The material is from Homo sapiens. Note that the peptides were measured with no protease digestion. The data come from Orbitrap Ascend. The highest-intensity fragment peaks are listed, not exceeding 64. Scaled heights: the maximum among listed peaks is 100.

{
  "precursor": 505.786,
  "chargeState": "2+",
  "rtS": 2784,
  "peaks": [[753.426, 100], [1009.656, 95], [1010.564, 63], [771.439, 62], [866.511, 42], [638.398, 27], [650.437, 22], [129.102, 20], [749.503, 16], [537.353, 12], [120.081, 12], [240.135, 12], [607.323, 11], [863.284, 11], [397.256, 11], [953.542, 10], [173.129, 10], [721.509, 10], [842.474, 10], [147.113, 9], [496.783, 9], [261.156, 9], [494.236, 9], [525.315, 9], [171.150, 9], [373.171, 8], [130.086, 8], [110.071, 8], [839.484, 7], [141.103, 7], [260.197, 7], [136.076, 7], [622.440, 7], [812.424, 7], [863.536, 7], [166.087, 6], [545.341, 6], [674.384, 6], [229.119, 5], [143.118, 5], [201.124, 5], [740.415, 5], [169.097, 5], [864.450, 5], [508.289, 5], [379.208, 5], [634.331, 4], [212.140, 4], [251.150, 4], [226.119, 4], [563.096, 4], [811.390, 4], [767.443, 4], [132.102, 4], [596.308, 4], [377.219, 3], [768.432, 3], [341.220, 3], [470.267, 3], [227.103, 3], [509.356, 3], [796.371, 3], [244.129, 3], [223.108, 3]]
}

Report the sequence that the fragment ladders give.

The 2+ precursor at m/z 505.786 corresponds to a neutral mass of 1009.557 Da.

In the y series, reading runs from the C-terminus and begins at water plus a proton (19.018):
y1 147.113: +128.095 = K
y2 260.197: +113.084 = L/I
y3 397.256: +137.059 = H
y4 525.315: +128.059 = Q
y5 638.398: +113.083 = L/I
y6 753.426: +115.028 = D
y7 866.511: +113.085 = L/I
y8 953.542: +87.031 = S
Mass difference, last y ion to MH+: 57.02 = G

Here is the b series, read from the N-terminus and starting from a proton (1.007):
b? 373.171: +372.164 = possibly W + W
b? 864.450: +491.279 = a gap, left open
MH+ minus water minus the last b ion: 128.10 = K

matched_peptide = GSIDIQHLK; calculated_mass = 1009.556 Da. Caveat: nothing in these steps tells L from I.

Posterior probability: 0.99
Fragment annotation:
* 147.11 = y1
* 260.20 = y2
* 397.26 = y3
* 525.32 = y4
* 638.40 = y5
* 753.43 = y6
* 377.22 = y6^2
* 866.51 = y7
* 953.54 = y8
* 373.17 = b4
* 864.45 = b8
* 129.10 = y1-H2O
* 130.09 = y1-NH3
* 508.29 = y4-NH3
* 240.14 = b3-H2O
* 596.31 = b6-H2O
* 496.78 = p-H2O^2
* 1010.56 = p
* 379.21 = int(IQH)
* 494.24 = int(DIQH)
* 110.07 = Imm-H